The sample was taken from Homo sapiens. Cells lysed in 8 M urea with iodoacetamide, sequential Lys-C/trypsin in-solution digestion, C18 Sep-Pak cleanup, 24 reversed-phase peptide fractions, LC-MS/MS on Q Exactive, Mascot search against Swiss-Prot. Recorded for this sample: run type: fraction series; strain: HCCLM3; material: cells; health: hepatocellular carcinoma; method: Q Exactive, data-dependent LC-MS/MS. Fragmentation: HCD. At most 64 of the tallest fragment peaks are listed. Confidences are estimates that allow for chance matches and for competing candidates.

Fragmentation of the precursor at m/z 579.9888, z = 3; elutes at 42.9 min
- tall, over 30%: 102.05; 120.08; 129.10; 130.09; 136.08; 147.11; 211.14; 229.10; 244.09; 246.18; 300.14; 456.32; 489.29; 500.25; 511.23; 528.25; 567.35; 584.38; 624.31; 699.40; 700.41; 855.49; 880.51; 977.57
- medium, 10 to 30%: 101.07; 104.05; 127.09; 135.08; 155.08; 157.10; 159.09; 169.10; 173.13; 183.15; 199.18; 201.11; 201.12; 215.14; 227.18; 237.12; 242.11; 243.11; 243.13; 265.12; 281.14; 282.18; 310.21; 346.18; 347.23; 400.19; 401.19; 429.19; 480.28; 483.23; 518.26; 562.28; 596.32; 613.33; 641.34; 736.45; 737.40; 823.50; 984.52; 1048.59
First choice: AGNWVLIEGVDQPIVK (prob. 0.99)
Elemental formula: C80H128N20O23
Calculated monoisotopic mass: 1736.9461 Da
Mass error: -0.9 ppm
Explained intensity: 44%
Backbone bonds with an ion: 11 of 15
Species: Homo sapiens
Order not fixed by the main ion series: A1-N3, G9-V10, P13-I14
Annotation:
a2+: 101.07
imm(E): 102.05
y1-H2O+: 129.10
y1-NH3+: 130.09
y1+: 147.11
imm(W): 159.09
b3+: 243.11
y2+: 246.18
int PIV: 310.21
a4+: 401.19
b4+: 429.19
y4+: 456.32
b5-NH3+: 511.23
b5+: 528.25
y5-NH3+: 567.35
y5+: 584.38
b6-NH3+: 624.31
b6+: 641.34
y6+: 699.40
b7-NH3+: 737.40
y8+: 855.49
y9+: 984.52